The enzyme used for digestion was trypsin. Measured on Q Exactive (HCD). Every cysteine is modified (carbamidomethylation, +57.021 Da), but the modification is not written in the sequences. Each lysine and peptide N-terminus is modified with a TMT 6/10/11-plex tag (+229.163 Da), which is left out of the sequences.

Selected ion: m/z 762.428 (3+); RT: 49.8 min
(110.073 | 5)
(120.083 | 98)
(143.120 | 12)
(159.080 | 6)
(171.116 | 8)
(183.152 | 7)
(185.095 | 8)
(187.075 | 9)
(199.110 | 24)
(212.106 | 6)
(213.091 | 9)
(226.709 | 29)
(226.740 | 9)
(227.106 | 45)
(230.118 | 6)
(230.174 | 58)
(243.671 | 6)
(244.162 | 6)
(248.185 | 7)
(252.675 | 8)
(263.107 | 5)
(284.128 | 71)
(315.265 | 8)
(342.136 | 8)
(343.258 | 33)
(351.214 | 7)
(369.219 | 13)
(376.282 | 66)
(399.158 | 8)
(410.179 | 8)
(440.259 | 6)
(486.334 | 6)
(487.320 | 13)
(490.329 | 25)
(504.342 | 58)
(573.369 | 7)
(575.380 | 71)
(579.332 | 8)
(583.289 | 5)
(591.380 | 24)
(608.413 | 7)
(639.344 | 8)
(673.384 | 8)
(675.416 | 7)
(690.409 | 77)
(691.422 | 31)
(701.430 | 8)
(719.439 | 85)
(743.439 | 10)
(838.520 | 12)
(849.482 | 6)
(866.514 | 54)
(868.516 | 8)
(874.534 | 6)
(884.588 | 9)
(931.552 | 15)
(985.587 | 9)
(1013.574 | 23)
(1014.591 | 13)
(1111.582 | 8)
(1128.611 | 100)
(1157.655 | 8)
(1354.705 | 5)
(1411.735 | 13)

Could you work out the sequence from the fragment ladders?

Precursor record: m/z 762.428 | charge 3+ | neutral mass 2284.262 Da.

The y ladder begins at 19.018 (water plus a proton) and is read from the C-terminus:
y1 376.282: +357.264 = K(+229.16)
y2 504.342: +128.060 = Q
y3 575.380: +71.038 = A
y4 690.409: +115.029 = perhaps D
y6 874.534: +184.125 = maybe A + L/I; order not shown
y7 931.552: +57.018 = G
y9 1157.655: +226.103 = maybe E + P; order not shown
What is left from the last y ion to MH+: 1127.61 = a gap of unknown composition

From a start of one proton (1.007), the b ions read from the N-terminal end:
b1 343.258: +342.251 = L/I with the terminal +229.16
b2 490.329: +147.071 = F
b3 591.380: +101.051 = T
b4 719.439: +128.059 = Q
b5 866.514: +147.075 = F
b6 1013.574: +147.060 = F
b7 1128.611: +115.037 = D
b9 1354.705: +226.094 = maybe E + P; order not shown
b10 1411.735: +57.030 = G

These singly charged ions give only part of the sequence: LFTQFFD[gap 226.094]G[gap 184.125][gap 115.029]AQK. L is written for L/I.

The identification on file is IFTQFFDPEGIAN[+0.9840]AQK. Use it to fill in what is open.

The gap of 226.094 is PE, calculated 226.095.
The gap of 184.125 is IA, calculated 184.121.
The gap of 115.029 is N[+0.9840], calculated 115.027.
Its calculated mass is 2284.215 Da, and the precursor gives 2284.262.

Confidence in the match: secure
Assignments:
120.083: immonium F
143.120: int GI-CO
159.080: int EG-CO
171.116: int GI
185.095: int DP-CO
187.075: int EG
199.110: int PE-CO
212.106: int TQ-H2O
213.091: int DP
227.106: int PE
230.118: int TQ
230.174: whole tag
244.162: y2-NH3++
252.675: y2++
263.107: int FD
284.128: int PEG
315.265: a1
342.136: int DPE
343.258: b1
376.282: y1
399.158: int DPEG
410.179: int FFD
486.334: y2-H2O
487.320: y2-NH3
490.329: b2
504.342: y2
573.369: b3-H2O
575.380: y3
579.332: y9++
583.289: int PEGIAN[+0.9840]
591.380: b3
673.384: y4-NH3
690.409: y4
691.422: y4 iso1
701.430: b4-H2O
719.439: b4
838.520: a5
849.482: b5-NH3
866.514: b5
874.534: y6
931.552: y7
985.587: a6
1013.574: b6
1014.591: b6 iso1
1111.582: b7-NH3
1128.611: b7
1157.655: y9
1354.705: b9
1411.735: b10